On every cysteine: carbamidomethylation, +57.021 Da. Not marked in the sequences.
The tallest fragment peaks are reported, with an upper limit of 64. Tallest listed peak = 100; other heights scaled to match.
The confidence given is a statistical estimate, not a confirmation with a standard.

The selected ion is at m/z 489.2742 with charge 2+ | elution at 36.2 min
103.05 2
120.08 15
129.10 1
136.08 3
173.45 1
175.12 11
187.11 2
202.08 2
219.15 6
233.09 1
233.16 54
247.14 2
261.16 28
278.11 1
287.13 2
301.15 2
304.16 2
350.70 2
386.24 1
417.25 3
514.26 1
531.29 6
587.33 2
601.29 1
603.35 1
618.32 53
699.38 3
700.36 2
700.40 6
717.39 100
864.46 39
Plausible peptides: {"IFVSNIER": 0.99}
Modifications: none; Precursor mass error: -0.3 ppm; Explained intensity: 94%; Bond coverage: 7 of 7; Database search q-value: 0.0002; Protein: Nitrogen regulatory protein P-II (SMUL_0172, A0AA86AJ22); Species: Sulfurospirillum multivorans; Precursor neutral mass: 976.534 Da; Residues the ladder does not order: none
Fragment assignments:
y6+: 717.39
a2+: 233.16
y5+: 618.32
y7+: 864.46
b2+: 261.16
immonium F: 120.08
y1+: 175.12
y4+: 531.29
internal FV-CO: 219.15
y6-H2O+: 699.38
y3+: 417.25
y2+: 304.16
y2-NH3+: 287.13
y5-NH3++: 301.15
y6-NH3+: 700.36
internal FV: 247.14
internal SN: 202.08
internal VS: 187.11
y5-NH3+: 601.29
y4-NH3+: 514.26

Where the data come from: Organisms in this study: Sulfurospirillum multivorans and Sulfurospirillum cavolei NBRC 109482. The sample was digested using trypsin. Spectra were acquired by HCD fragmentation; the instrument was Orbitrap Fusion.